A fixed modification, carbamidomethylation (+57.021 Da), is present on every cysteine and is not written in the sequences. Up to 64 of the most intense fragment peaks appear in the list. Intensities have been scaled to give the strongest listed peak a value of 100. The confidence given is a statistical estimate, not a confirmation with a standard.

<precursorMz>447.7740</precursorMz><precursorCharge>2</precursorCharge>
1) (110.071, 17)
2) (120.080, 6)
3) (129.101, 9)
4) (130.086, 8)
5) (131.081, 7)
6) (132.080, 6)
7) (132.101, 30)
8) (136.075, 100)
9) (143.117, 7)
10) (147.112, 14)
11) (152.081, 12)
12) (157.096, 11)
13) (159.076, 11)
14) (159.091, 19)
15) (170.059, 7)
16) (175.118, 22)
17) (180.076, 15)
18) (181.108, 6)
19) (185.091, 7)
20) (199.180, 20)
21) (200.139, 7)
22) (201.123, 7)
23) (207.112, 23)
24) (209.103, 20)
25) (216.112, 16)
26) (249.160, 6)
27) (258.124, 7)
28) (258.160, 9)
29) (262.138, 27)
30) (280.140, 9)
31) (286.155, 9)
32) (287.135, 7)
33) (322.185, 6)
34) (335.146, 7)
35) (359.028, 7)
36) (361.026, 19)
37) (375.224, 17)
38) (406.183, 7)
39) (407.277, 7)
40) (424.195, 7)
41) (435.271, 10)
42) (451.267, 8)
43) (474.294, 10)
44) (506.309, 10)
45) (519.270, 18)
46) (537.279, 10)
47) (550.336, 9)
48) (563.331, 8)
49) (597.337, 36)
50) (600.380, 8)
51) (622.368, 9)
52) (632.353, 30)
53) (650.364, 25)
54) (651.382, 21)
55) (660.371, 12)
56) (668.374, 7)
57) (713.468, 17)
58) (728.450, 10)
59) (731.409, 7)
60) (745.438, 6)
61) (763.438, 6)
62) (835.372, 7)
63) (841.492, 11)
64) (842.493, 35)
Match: LIAHAGSLL 99%
Modifications: none
Formula: C41H71N11O11
Monoisotopic mass: 893.5335 Da
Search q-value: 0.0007
From protein: Nucleolar protein 58 (Nop58, Q6DFW4)
Residues: 298-306
Neutral mass: 893.533 Da
Marked peaks:
110.07	H immonium
132.10	y1
199.18	a2
280.14	internal AHA
407.28	a4
435.27	b4
506.31	b5
563.33	b6
597.34	y6
622.37	a7
632.35	b7-18
650.36	b7
668.37	y7
745.44	b8-18

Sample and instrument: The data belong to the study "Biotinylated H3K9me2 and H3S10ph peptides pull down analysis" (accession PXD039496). Sample from Mus musculus. Sample details: strain: EGFP-SSC cell line; material: spermatogonial stem cell lysate; time: 48 h differentiation co-culture; extract: biotin-streptavidin peptide pull-down, on-bead digest. Proteolysis was carried out with trypsin. Run on Orbitrap Fusion Lumos. Charge deconvolution was applied to those fragments whose charge was readable.